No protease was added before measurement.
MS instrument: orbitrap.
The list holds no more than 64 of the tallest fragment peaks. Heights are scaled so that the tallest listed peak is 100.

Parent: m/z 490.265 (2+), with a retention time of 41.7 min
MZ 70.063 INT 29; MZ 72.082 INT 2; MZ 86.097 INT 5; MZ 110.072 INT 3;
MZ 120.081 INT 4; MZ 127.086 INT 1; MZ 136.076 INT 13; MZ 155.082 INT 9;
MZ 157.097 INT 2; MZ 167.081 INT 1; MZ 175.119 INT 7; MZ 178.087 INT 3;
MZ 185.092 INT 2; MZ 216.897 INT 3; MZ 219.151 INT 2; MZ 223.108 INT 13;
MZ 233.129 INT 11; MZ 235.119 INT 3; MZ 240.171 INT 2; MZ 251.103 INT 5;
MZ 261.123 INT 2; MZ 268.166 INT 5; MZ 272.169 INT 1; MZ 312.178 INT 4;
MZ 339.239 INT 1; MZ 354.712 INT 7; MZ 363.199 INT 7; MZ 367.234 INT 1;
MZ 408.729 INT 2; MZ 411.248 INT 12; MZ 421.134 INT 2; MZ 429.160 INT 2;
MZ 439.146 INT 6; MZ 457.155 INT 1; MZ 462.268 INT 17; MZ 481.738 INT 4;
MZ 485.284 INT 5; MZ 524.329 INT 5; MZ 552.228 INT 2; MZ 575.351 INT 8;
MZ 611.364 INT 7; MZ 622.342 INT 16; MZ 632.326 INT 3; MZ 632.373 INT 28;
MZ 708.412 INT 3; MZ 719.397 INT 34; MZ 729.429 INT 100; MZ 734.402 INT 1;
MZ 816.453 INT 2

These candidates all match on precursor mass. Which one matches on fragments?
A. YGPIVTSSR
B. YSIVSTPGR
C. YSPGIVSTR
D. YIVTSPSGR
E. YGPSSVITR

Candidate C: YSPGIVSTR.

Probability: 0.99
Fragment assignments: 729.429 is y7 | 70.063 is imm(P) | 632.373 is y6 | 462.268 is y4 | 223.108 is a2 | 136.076 is imm(Y) | 155.082 is int. PG | 575.351 is y5 | 175.119 is y1 | 363.199 is y3 | 268.166 is int. PGI | 86.097 is imm(L/I) | 251.103 is b2 | 816.453 is y8 | 72.082 is imm(V) | 408.729 is y8²⁺ | 157.097 is int. SP-CO | 185.092 is int. SP | 127.086 is int. PG-CO | 367.234 is int. PGIV | 167.081 is int. SP-H2O